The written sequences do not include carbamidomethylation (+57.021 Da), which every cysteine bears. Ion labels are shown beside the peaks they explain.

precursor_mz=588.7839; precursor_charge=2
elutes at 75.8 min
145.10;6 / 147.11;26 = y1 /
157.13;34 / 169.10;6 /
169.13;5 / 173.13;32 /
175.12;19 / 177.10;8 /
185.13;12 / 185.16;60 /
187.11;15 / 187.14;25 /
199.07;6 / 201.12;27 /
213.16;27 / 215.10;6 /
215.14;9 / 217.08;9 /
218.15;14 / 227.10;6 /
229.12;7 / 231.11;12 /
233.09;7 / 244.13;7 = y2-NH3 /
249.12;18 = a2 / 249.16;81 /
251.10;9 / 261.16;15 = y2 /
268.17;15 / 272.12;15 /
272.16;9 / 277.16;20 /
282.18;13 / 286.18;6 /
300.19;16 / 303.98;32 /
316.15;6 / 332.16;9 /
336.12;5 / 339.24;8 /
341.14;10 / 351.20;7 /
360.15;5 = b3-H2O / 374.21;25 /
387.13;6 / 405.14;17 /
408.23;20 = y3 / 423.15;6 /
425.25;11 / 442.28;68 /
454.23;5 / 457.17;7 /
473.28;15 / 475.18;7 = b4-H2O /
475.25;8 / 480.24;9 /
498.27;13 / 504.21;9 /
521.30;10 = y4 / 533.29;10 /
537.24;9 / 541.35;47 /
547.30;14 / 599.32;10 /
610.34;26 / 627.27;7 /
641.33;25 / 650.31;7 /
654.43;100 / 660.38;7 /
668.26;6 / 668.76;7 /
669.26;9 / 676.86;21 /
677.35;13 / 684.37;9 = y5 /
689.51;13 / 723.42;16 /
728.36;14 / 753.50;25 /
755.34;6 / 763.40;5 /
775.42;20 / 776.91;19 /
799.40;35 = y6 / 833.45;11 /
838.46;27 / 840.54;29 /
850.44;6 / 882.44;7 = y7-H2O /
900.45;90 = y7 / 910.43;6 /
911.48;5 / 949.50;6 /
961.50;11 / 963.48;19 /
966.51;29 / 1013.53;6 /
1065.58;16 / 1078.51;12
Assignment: EFTDYLFNK, 0.90
Modifications: none | Elemental formula: C56H77N11O17 | Share of listed intensity explained: 15% | Order not fixed by the main ion series: E1-F2
Probably co-isolated: LVSLASEVQDLHVAQR (3+, m/z 588.99): y1 175.12, b2 213.16, b3 300.19, y3 374.21, y4 473.28, y5 610.34, y6 723.42, y7 838.46, y8 966.51, y9 1065.58

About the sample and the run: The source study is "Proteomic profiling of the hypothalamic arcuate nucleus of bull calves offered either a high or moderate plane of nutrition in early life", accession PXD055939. Species sampled: Bos taurus. Tissue homogenised with beads, protein extracted and digested with the PreOmics iST kit; peptides in 3% acetonitrile/0.1% formic acid analysed by label-free nanoLC-MS/MS on an M-Class UPLC coupled to a Q Exactive HF-X; MaxQuant/Andromeda search. Conditions of this sample: material: hypothalamic arcuate nucleus. The digestion used trypsin. Peptides were fragmented with HCD.